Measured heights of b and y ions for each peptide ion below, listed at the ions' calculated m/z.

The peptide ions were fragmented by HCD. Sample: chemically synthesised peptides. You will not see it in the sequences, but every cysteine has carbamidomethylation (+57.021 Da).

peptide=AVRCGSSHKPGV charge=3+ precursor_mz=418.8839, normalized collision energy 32
272.160 | 100 [y3];
492.246 | 69 [b9^2];
269.161 | 46 [y5^2];
400.255 | 46 [y4];
544.266 | 36 [b5];
718.330 | 31 [b7];
631.298 | 30 [b6];
855.389 | 21 [b8];
312.677 | 19 [y6^2];
569.283 | 18 [b11^2];
118.086 | 17 [y1];
542.769 | 16 [y10^2];
983.484 | 14 [b9];
428.198 | 14 [b8^2];
537.314 | 13 [y5];
171.113 | 12 [b2];
175.108 | 11 [y2];
244.126 | 9 [b4^2]

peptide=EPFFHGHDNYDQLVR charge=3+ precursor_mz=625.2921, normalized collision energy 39
515.330 | 100 [y4];
175.119 | 79 [y1];
630.357 | 63 [y5];
907.463 | 42 [y7];
1022.490 | 39 [y8];
793.420 | 29 [y6];
1216.571 | 29 [y10];
387.271 | 27 [y3];
274.187 | 25 [y2];
580.278 | 12 [y9^2];
677.318 | 9 [y11^2];
1159.549 | 9 [y9];
227.103 | 4 [b2];
608.789 | 4 [y10^2]

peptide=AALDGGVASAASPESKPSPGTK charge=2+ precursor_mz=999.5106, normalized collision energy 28
1414.717 | 100 [y15];
1027.542 | 95 [y10];
586.320 | 86 [y6];
814.418 | 80 [y18^2];
1114.574 | 74 [y11];
1343.680 | 72 [y14];
1185.611 | 60 [y12];
584.304 | 47 [b7];
402.235 | 45 [y4];
1256.648 | 43 [y13];
655.341 | 29 [b8];
971.479 | 27 [b12];
884.447 | 24 [b11];
871.931 | 24 [y19^2];
813.410 | 22 [b10];
485.235 | 21 [b6];
928.473 | 20 [y20^2];
801.446 | 15 [y8];
742.373 | 14 [b9];
785.907 | 13 [y17^2];
707.862 | 11 [y15^2];
371.193 | 10 [b4];
1596.786 | 10 [b18];
757.396 | 8 [y16^2];
714.414 | 8 [y7];
1570.807 | 8 [y17];
1412.702 | 8 [b16];
1627.829 | 7 [y18];
672.344 | 6 [y14^2]

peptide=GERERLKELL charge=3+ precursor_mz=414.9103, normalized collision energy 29
499.773 | 100 [b8^2];
556.315 | 71 [b9^2];
132.102 | 35 [y1];
435.251 | 21 [b7^2];
245.186 | 4 [y2];
314.662 | 3 [b5^2];
472.215 | 2 [b4];
343.172 | 1 [b3];
187.071 | 1 [b2];
615.408 | 1 [y5];
741.400 | 1 [b6];
528.830 | 1 [y8^2];
998.538 | 1 [b8]

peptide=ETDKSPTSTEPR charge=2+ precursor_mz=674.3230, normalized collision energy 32
787.394 | 100 [y7];
874.427 | 60 [y8];
272.172 | 35 [y2];
561.251 | 17 [b5];
501.764 | 13 [y9^2];
502.262 | 10 [y4];
175.119 | 8 [y1];
609.802 | 8 [y11^2];
1002.521 | 7 [y9];
474.219 | 6 [b4];
1076.474 | 6 [b10];
1117.548 | 6 [y10];
559.278 | 4 [y10^2];
690.342 | 3 [y6];
589.294 | 3 [y5];
394.201 | 3 [y7^2];
231.098 | 3 [b2]

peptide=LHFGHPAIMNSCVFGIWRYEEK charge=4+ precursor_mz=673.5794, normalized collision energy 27
910.442 | 100 [y6];
966.461 | 91 [y15^2];
909.919 | 89 [y14^2];
814.389 | 84 [y20^3];
592.299 | 63 [b5];
844.398 | 63 [y13^2];
147.113 | 62 [y1];
380.698 | 52 [b7^2];
700.673 | 47 [y17^3];
251.150 | 45 [b2];
437.240 | 44 [b8^2];
1227.616 | 31 [y9];
683.313 | 31 [b12^2];
663.846 | 25 [y10^2];
1050.506 | 25 [y17^2];
276.155 | 24 [y2];
787.377 | 21 [y12^2];
806.382 | 21 [b14^2]

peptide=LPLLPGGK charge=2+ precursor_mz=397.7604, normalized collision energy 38
358.208 | 100 [y4];
211.144 | 44 [b2];
147.113 | 36 [y1];
471.293 | 29 [y5];
261.156 | 22 [y3];
341.218 | 17 [y7^2];
204.134 | 13 [y2];
324.228 | 13 [b3];
584.377 | 12 [y6]

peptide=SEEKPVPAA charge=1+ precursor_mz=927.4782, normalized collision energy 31
258.145 | 100 [y3];
670.341 | 64 [b6];
454.266 | 40 [y5];
571.272 | 19 [b5];
346.124 | 15 [b3];
217.082 | 14 [b2];
474.219 | 12 [b4];
582.361 | 10 [y6]

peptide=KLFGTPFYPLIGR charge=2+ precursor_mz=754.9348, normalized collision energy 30
962.546 | 100 [y8];
1267.683 | 52 [y11];
1120.615 | 34 [y10];
547.324 | 20 [b5];
555.361 | 20 [y5];
1380.767 | 13 [y12];
175.119 | 10 [y1];
1063.594 | 9 [y9];
718.425 | 9 [y6];
242.186 | 8 [b2];
232.140 | 8 [y2];
389.255 | 7 [b3];
481.777 | 7 [y8^2];
865.493 | 5 [y7];
954.508 | 3 [b8];
446.276 | 2 [b4];
526.284 | 2 [b9^2]

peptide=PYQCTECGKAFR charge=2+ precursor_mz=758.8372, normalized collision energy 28
1128.492 | 100 [y9];
710.311 | 100 [y11^2];
628.779 | 82 [y10^2];
1256.551 | 71 [y10];
968.462 | 68 [y8];
389.182 | 67 [b3];
261.123 | 56 [b2];
867.414 | 40 [y7];
738.372 | 39 [y6];
322.187 | 22 [y2];
393.224 | 22 [y3];
549.213 | 21 [b4];
175.119 | 17 [y1]

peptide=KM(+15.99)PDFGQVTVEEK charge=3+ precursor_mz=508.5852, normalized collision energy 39
605.314 | 100 [y5];
488.217 | 88 [b4];
504.266 | 54 [y4];
405.198 | 53 [y3];
276.155 | 47 [y2];
147.113 | 46 [y1];
704.383 | 34 [y6];
635.286 | 24 [b5];
820.366 | 20 [b7];
276.138 | 17 [b2];
692.307 | 12 [b6];
346.657 | 7 [b6^2];
244.612 | 4 [b4^2]

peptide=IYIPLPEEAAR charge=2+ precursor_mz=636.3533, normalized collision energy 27
882.468 | 100 [y8];
277.155 | 65 [b2];
672.331 | 21 [y6];
441.738 | 17 [y8^2];
498.280 | 16 [y9^2];
995.552 | 8 [y9];
390.239 | 7 [b3];
336.669 | 6 [y6^2];
785.415 | 3 [y7];
487.292 | 1 [b4];
1158.615 | 1 [y10];
393.211 | 1 [y7^2];
446.236 | 1 [y4];
317.193 | 1 [y3];
600.376 | 1 [b5];
575.278 | 1 [y5];
175.119 | 1 [y1];
246.156 | 1 [y2]